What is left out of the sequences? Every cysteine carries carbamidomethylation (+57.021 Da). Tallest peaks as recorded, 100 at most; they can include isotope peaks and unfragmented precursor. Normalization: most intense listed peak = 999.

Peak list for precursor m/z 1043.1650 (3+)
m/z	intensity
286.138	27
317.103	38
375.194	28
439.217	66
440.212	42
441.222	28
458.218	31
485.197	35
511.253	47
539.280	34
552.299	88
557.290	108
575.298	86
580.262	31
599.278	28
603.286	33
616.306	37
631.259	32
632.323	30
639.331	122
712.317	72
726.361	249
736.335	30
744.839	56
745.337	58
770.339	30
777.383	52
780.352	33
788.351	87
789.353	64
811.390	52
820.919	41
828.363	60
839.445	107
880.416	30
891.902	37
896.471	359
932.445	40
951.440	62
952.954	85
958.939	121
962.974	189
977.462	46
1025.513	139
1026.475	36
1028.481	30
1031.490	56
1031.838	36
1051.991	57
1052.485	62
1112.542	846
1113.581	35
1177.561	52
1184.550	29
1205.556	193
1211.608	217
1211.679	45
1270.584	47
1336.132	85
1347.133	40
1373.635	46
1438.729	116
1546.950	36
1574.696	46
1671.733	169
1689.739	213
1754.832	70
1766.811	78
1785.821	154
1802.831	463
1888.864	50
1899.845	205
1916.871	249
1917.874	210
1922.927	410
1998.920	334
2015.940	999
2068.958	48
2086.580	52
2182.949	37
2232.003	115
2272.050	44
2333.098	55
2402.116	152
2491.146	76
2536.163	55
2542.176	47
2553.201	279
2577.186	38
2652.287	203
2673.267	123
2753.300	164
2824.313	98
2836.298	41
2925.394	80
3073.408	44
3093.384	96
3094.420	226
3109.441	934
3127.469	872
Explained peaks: y(3) +YEK = 439.217; y(4) +I = 552.299; y(5) +S = 639.331; y(6) +S = 726.361; y(7) +L = 839.445; y(8) +G = 896.471; y(9) +E = 1025.513; y(10) +S = 1112.542; y(11) +V = 1211.608; y(13) +LN = 1438.729; y(16) +DSN = 1754.832; y(18) +PA = 1922.927; y(21) +HCL = 2333.098; y(23) +GY = 2553.201; y(25) +TV = 2753.300; y(26) +A = 2824.313; y(27) +T = 2925.394; b(6) = 575.298; b(7) +G = 632.323; b(9) +YH = 932.445; b(11) +CL = 1205.556; b(11)^2+ = 603.286; b(13) +PA = 1373.635; b(14)^2+ +D = 744.839; b(15)^2+ +S = 788.351; b(16) +N = 1689.739; b(17) +L = 1802.831; b(18) +N = 1916.871; b(18)^2+ = 958.939; b(19) +V = 2015.940; b(20)^2+ +S = 1051.991; b(21) +E = 2232.003; b(23) +GL = 2402.116; y(18)-18^2+ = 952.954; y(23)-17 = 2536.163; b(3)-18 = 286.138; b(5)-18 = 458.218; b(6)-18 = 557.290; b(8)-18 = 777.383; b(16)-18 = 1671.733; b(17)-17 = 1785.821; b(18)-17 = 1899.845; b(19)-17 = 1998.920; b(26)-18^2+ = 1336.132; a(11) = 1177.561; a(18) = 1888.864; p = 3127.469; int. PADSN = 485.197; b(14)^2+ isotope = 745.337; b(20)^2+ isotope = 1052.485; b(18) isotope = 1917.874
Interpretation: TTTATVGYHCLPADSNLNVSEGLSSIYEK 99%
Mods: only the fixed ones
Chemical formula: C134H211N35O49S
Theoretical neutral mass: 3126.4816 Da
Precursor mass error: -2.7 ppm
Cleavages seen: 22 of 28
Observed mass: 3126.473 Da

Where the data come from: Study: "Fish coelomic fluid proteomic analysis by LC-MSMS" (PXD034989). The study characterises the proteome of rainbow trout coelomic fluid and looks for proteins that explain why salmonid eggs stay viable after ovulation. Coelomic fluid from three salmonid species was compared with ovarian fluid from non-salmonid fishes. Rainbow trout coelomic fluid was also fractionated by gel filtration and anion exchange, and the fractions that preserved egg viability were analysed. Proteins were cut into peptides with trypsin. The experiment used timsTOF Pro as its mass spectrometer.